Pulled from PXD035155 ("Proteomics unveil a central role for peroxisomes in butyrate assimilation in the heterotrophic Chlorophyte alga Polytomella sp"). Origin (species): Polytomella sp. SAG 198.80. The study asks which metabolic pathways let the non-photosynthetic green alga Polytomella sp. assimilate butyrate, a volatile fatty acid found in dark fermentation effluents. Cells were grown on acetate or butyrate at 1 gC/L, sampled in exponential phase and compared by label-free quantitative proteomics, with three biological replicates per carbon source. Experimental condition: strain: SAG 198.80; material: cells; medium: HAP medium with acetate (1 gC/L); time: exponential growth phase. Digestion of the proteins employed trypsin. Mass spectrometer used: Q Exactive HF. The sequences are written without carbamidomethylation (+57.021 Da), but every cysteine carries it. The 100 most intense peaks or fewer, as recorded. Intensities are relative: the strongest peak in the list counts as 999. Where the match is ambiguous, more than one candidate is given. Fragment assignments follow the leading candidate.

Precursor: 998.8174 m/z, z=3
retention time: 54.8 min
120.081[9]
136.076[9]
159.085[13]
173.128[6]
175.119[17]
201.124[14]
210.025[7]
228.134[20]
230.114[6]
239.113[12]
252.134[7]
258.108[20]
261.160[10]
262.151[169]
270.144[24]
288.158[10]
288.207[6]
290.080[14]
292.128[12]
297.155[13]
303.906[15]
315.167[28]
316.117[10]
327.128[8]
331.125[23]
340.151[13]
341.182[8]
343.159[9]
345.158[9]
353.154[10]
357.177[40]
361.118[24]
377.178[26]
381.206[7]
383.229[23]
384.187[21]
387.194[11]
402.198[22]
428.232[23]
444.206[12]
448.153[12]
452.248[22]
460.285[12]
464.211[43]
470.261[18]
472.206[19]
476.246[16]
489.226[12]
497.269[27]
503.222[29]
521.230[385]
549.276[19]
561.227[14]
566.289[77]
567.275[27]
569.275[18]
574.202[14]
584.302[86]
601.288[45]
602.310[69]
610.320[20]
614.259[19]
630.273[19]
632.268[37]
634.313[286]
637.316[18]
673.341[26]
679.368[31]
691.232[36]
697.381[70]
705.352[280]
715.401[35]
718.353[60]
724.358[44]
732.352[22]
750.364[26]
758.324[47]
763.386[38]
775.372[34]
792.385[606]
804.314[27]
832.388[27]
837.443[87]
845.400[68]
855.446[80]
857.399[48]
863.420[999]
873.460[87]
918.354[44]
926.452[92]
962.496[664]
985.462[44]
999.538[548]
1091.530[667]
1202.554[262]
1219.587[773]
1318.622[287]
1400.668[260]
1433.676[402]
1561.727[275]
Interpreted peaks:
175.119	y1 +R
262.151	y2 +S
377.178	y3 +D
464.211	y4 +S
521.230	y5 +G
634.313	y6 +I
705.352	y7 +A
792.385	y8 +S
863.420	y9 +A
962.496	y10 +V
1091.530	y11 +E
1219.587	y12 +Q
201.124	b2 +IS
288.158	b3 +S
602.310	b6 +INS
715.401	b7 +I
873.460	b9 +SA
1433.676	b14
1561.727	b16 +GA
503.222	y5-H2O
845.400	y9-H2O
1202.554	y12-NH3
601.288	y12-H2O^2+
270.144	b3-H2O
383.229	b4-H2O
497.269	b5-H2O
584.302	b6-H2O
697.381	b7-H2O
855.446	b9-H2O
173.128	a2
228.134	internal IN
230.114	internal ASA
258.108	internal QE
290.080	internal CE
297.155	internal SIN-H2O
315.167	internal SIN
331.125	internal SGAD
343.159	internal DVQ
345.158	internal ALC
357.177	internal VQE
361.118	internal CEA
402.198	internal SSIN
472.206	internal DVQE
Candidate: ISSINSISALCEASGADVQEVASAIGSDSR (prob. 0.99)
PTMs: only the fixed ones
Elemental formula: C121H204N36O50S
Mass error: +1.9 ppm
Backbone bonds with an ion: 19 of 29
Neutral mass: 2993.430 Da
Residues whose order the peaks leave open: I1-S2, I4-S6, S8-A9, L10-S14, G15-A16, D17-V18